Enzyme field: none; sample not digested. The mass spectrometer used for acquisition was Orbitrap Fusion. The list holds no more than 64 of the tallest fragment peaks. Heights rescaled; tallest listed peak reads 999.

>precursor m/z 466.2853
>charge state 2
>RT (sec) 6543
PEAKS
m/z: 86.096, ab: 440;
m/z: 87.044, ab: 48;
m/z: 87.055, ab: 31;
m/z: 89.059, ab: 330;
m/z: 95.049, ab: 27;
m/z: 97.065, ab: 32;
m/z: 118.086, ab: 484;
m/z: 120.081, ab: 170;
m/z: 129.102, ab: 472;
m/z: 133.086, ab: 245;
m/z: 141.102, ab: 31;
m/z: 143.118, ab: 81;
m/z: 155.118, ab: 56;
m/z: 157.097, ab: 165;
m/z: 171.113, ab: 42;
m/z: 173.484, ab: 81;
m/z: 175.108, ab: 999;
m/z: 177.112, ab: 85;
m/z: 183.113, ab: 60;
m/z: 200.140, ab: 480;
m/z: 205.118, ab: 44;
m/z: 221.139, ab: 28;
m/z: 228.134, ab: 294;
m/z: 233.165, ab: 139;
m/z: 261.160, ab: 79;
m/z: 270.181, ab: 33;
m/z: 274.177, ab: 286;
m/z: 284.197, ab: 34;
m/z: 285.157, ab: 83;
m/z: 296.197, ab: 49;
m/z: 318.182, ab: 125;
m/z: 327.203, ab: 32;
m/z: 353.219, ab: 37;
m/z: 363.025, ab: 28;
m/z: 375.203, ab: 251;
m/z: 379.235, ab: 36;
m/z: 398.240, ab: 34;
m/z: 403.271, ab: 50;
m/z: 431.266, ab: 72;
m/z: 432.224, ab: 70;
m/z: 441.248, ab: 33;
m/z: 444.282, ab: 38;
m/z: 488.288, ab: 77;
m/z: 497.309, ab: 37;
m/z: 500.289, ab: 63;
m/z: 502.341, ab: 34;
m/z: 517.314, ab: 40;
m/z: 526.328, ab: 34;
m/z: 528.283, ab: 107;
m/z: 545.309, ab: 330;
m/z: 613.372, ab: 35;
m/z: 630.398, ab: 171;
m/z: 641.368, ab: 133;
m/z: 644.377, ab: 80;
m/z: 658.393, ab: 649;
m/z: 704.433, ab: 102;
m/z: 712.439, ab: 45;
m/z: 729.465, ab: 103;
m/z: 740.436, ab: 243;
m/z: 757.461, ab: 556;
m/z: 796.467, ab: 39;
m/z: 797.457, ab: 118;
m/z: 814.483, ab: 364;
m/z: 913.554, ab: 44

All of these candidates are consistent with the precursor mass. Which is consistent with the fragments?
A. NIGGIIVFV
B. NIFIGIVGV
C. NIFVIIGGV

B; NIFIGIVGV. Per candidate, the matched b and y ions number 5 for A, 12 for B and 7 for C.

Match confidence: 99%
Matched peaks:
  118.086 y1
  175.108 y2
  274.177 y3
  444.282 y5
  704.433 y7
  228.134 b2
  375.203 b3
  488.288 b4
  545.309 b5
  658.393 b6
  757.461 b7
  814.483 b8
  157.097 y2-H2O
  528.283 b5-NH3
  641.368 b6-NH3
  740.436 b7-NH3
  796.467 b8-H2O
  797.457 b8-NH3
  87.055 a1
  200.140 a2
  517.314 a5
  630.398 a6
  729.465 a7
  143.118 int. IG-CO
  171.113 int. IG
  233.165 int. IF-CO
  261.160 int. IF
  270.181 int. GIV
  284.197 int. IGI
  318.182 int. FIG
  327.203 int. GIVG
  431.266 int. IFIG
  86.096 imm(L/I)
  120.081 imm(F)